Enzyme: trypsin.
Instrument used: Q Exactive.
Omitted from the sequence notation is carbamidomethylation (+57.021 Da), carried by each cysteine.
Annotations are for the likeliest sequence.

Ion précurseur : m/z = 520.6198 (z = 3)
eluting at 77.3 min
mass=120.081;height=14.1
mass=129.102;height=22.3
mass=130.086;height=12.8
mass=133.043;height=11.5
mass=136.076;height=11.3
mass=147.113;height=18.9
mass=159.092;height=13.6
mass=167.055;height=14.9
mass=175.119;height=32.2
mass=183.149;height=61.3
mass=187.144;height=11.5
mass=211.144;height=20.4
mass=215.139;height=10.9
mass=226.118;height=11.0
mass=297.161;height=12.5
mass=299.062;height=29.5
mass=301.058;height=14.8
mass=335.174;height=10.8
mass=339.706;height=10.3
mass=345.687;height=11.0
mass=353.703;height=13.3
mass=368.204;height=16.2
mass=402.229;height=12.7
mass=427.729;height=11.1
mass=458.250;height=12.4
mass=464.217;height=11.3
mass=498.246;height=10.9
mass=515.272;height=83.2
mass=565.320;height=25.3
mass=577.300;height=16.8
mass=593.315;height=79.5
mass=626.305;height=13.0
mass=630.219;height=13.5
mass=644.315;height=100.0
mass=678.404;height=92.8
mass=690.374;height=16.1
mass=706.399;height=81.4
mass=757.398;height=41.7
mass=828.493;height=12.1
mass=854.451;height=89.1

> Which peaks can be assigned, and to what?
  175.119 y1
  458.250 y3
  515.272 y4
  644.315 y5
  757.398 y6
  854.451 y7
  427.729 y7^2+
  368.204 b4
  593.315 b6
  297.161 b6^2+
  706.399 b7
  353.703 b7^2+
  402.229 b8^2+
  498.246 y4-17
  626.305 y5-18
  565.320 a6
  678.404 a7
  183.149 int LP-28
  211.144 int LP
  226.118 int PQ
  159.092 imm. W

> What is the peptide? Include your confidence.
GGPRPQLPIEGPWR, 99%